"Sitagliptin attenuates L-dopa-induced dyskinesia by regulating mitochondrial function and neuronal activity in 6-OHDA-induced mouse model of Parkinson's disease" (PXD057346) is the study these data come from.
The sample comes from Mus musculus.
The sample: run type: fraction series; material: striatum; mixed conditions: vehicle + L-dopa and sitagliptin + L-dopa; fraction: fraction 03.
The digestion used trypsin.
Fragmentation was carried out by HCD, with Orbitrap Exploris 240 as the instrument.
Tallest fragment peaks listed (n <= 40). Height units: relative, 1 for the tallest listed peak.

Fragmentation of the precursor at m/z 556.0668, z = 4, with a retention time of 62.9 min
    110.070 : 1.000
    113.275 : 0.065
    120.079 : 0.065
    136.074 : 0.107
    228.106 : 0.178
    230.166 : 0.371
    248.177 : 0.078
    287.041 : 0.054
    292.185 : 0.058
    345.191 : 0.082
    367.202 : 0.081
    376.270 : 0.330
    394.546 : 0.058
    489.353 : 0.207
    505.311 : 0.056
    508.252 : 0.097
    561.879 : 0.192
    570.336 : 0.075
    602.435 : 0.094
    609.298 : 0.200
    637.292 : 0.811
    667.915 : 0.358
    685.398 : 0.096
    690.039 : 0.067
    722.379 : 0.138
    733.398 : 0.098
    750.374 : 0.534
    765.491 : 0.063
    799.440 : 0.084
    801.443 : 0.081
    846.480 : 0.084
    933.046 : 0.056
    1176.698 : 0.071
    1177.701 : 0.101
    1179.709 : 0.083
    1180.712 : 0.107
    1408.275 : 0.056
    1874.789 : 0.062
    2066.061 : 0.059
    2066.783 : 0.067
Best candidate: [TMT6plex]-N[Deamidated]YELHPDK[TMT6plex]YILK[TMT6plex]
Confidence in the match: 99%
Competing matches: n/a
Precursor error: -17.2 ppm | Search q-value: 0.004 | Observed mass: 2220.238 Da | Residues the ladder does not order: P6-D7
Peak identities: 110.070 H immonium | 136.074 Y immonium | 230.166 tag ion | 345.191 b(1) | 376.270 y(1) | 489.353 y(2) | 508.252 b(2) | 561.879 y(5)++ | 570.336 internal PDK[TMT6plex] | 602.435 y(3) | 609.298 a(3) | 637.292 b(3) | 667.915 y(7)++ | 722.379 a(4) | 733.398 internal PDK[TMT6plex]Y | 750.374 b(4) | 765.491 y(4) | 846.480 internal PDK[TMT6plex]YI